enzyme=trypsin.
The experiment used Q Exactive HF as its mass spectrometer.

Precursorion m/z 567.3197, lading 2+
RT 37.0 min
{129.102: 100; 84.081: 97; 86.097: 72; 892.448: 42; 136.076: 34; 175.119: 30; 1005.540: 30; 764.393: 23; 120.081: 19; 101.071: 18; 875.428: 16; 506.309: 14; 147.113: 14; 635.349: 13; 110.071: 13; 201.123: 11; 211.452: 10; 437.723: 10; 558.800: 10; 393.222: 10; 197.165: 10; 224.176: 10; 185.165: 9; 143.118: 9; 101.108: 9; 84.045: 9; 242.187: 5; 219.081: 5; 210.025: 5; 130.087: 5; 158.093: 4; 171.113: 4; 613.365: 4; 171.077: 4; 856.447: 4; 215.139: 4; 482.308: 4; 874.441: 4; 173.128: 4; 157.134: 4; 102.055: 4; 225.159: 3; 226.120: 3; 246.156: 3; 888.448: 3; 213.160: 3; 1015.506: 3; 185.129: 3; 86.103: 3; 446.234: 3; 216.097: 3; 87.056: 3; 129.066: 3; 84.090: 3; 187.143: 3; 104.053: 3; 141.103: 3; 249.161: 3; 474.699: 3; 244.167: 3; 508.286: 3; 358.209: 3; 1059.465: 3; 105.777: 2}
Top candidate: KLQEELFAR
Confidence: 99%
Also possible: -
Elemental formula: C51H84N14O15
Precursor mass error: +0.7 ppm
Cleavages seen: 8 of 8
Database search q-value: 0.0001
Observed mass: 1132.625 Da
Order not shown by the fragments: none
Peak assignments:
m/z 84.081: imm K-NH3
m/z 86.097: imm L/I
m/z 892.448: y7
m/z 175.119: y1
m/z 1005.540: y8
m/z 764.393: y6
m/z 120.081: imm F
m/z 101.071: imm Q
m/z 875.428: y7-NH3
m/z 506.309: y4
m/z 635.349: y5
m/z 437.723: y7-H2O++
m/z 558.800: precursor-NH3++
m/z 393.222: y3
m/z 224.176: b2-H2O
m/z 101.108: a1
m/z 84.045: imm E-H2O
m/z 242.187: b2
m/z 158.093: y1-NH3
m/z 874.441: y7-H2O
m/z 102.055: imm E
m/z 225.159: b2-NH3
m/z 246.156: y2